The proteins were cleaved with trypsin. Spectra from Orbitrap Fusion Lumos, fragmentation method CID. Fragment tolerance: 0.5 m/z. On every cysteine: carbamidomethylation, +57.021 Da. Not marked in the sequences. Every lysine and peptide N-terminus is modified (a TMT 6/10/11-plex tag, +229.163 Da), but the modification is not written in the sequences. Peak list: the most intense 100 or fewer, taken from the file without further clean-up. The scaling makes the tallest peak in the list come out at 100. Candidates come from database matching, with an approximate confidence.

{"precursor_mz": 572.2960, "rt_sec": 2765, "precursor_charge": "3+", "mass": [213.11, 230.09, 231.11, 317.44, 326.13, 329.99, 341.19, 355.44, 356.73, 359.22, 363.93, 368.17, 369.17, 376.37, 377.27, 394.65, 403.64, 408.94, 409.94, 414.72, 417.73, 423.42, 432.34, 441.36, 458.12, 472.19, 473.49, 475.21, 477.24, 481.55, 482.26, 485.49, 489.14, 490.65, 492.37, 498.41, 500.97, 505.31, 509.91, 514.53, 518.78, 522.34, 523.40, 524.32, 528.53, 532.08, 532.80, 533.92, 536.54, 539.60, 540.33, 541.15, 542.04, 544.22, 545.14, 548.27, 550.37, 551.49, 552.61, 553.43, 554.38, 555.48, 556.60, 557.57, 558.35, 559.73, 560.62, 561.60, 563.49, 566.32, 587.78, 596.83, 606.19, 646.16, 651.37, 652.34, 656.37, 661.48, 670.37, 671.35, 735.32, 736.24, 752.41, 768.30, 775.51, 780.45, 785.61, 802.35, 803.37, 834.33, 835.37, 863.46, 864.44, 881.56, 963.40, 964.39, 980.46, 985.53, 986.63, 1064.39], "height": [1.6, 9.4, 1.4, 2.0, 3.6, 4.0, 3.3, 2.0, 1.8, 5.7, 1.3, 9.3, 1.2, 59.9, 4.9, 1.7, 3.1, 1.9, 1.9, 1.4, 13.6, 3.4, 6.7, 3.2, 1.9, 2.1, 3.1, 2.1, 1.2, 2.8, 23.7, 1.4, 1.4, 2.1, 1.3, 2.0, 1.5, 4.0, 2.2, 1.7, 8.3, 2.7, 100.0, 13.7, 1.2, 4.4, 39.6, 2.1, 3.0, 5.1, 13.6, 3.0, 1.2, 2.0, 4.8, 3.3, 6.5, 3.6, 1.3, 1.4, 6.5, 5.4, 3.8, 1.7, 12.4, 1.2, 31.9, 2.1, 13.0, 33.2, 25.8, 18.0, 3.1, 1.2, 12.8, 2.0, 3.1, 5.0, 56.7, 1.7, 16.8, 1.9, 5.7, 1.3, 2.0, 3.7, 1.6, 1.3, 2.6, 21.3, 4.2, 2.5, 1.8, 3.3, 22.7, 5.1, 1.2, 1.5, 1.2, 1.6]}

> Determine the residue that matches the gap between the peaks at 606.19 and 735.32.
Observed difference: 129.13. Matching residue: glutamate (E). Residue mass: 129.04.

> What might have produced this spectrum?
DM[Oxidation]NEVETQFK, very high, 99%

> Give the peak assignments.
376.37	y1
523.40	y2
651.37	y3
752.41	y4
881.56	y5
441.36	y5++
606.19	b3
735.32	b4
834.33	b5
417.73	b5++
963.40	b6
532.80	b7++
596.83	b8++
670.37	b9++
359.22	y1-NH3
505.31	y2-H2O
863.46	y5-H2O
587.78	b8-H2O++
566.32	precursor-H2O+++
377.27	y1 M+1
524.32	y2 M+1
652.34	y3 M+1
736.24	b4 M+1
835.37	b5 M+1
864.44	y5-H2O M+1
964.39	b6 M+1

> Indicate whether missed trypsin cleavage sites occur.
Missed sites: 0.